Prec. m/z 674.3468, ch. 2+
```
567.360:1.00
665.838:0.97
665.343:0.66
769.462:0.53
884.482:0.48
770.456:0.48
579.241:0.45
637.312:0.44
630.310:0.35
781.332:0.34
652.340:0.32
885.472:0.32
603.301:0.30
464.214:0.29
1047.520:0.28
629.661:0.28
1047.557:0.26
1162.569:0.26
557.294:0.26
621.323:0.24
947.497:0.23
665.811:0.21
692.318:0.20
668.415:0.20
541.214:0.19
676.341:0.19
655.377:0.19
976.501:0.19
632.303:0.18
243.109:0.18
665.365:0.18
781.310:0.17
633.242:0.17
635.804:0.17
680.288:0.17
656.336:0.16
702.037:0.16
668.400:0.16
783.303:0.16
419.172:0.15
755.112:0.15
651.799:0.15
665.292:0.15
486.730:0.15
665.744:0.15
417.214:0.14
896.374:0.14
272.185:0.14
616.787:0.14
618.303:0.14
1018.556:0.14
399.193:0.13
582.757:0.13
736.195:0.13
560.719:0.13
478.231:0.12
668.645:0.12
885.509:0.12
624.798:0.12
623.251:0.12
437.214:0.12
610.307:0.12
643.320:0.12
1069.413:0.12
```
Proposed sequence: (cam)-KDYDTTPPVVR (tentative); alternatively K(cam)DYDTTPPVVR (doubtful)
The peaks do not settle the modification site.
Measured neutral mass: 1346.679 Da
Identified fragments, assuming the first:
ion	m/z
y5	567.36
parent-NH3(2+)	665.84
parent-H2O(2+)	665.34
y7	769.46
y8	884.48
b4	579.24
b6	781.33
b3	464.21
y9	1047.56
y10	1162.57
y6	668.42
b5	680.29

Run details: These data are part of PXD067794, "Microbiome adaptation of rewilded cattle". Species: Bos taurus. Sample conditions: material: feces; setting: rewilded free-ranging herd, forest and coastal foraging; extract: microbial cell protein, in-gel tryptic digest. The protease here was trypsin. Run on timsTOF Pro.